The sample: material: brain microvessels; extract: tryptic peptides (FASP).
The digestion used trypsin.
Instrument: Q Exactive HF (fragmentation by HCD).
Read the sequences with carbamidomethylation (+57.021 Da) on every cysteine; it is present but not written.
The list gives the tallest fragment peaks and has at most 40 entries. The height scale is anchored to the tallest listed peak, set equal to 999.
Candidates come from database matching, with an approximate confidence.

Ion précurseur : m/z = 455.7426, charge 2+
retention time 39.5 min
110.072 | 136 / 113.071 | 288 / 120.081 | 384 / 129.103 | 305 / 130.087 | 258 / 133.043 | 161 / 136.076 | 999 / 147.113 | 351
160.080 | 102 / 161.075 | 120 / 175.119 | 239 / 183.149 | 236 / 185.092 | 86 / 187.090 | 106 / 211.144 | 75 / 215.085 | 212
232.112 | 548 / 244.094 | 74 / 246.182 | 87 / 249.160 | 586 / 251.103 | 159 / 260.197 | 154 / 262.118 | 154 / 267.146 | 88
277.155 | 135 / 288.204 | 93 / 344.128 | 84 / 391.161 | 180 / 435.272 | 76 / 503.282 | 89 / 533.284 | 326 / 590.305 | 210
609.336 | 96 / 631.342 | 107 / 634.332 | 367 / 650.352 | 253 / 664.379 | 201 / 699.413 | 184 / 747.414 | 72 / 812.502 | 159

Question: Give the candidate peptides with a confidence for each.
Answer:
- YITPNFR (confidence 0.95)

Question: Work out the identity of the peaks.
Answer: 120.08 immonium F | 136.08 immonium Y | 175.12 y1 | 249.16 a2 | 267.15 y4^2+ | 277.16 b2 | 533.28 y4 | 634.33 y5 | 747.41 y6

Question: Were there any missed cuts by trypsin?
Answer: Missed sites: 0.

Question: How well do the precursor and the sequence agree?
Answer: The error is -0.2 ppm, given a calculated m/z of 455.7427.

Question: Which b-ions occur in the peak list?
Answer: b2.

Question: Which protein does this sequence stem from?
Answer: Sodium- and chloride-dependent GABA transporter 1 (SLC6A1, P30531), residues 271 to 277.